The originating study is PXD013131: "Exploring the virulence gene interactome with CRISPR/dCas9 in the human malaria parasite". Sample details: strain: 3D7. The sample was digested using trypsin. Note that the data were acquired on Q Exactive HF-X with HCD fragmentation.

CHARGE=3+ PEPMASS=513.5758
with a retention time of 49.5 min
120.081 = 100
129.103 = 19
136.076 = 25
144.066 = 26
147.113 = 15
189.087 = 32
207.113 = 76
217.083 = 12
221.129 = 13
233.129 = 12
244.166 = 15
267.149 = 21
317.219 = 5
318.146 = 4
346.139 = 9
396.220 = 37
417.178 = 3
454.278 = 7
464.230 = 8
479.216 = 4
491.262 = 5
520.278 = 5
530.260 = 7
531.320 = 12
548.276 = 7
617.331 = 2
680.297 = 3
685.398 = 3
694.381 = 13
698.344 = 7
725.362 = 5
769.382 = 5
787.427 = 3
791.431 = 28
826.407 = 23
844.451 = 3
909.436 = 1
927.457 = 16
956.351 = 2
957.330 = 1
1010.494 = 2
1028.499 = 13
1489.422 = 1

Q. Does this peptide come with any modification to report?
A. None.

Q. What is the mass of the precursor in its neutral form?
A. First m/z − 1.00728, then × 3: 1537.706 Da.

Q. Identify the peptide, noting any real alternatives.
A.
  DTFFTTGADEHGLK (99%)

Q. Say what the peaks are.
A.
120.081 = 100 [imm. F]
129.103 = 19 [y1-H2O]
136.076 = 25 [?]
144.066 = 26 [?]
147.113 = 15 [y1]
189.087 = 32 [a2]
207.113 = 76 [?]
217.083 = 12 [b2]
221.129 = 13 [?]
233.129 = 12 [?]
244.166 = 15 [?]
267.149 = 21 [?]
317.219 = 5 [y3]
318.146 = 4 [?]
346.139 = 9 [b3-H2O]
396.220 = 37 [?]
417.178 = 3 [?]
454.278 = 7 [y4]
464.230 = 8 [y9^2+]
479.216 = 4 [?]
491.262 = 5 [?]
520.278 = 5 [?]
530.260 = 7 [?]
531.320 = 12 [?]
548.276 = 7 [?]
617.331 = 2 [?]
680.297 = 3 [?]
685.398 = 3 [?]
694.381 = 13 [?]
698.344 = 7 [y6]
725.362 = 5 [?]
769.382 = 5 [y7]
787.427 = 3 [?]
791.431 = 28 [?]
826.407 = 23 [y8]
844.451 = 3 [?]
909.436 = 1 [y9-H2O]
927.457 = 16 [y9]
956.351 = 2 [?]
957.330 = 1 [?]
1010.494 = 2 [y10-H2O]
1028.499 = 13 [y10]
1489.422 = 1 [?]

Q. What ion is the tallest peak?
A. mz=120.081; ion=imm. F; description=the immonium ion of phenylalanine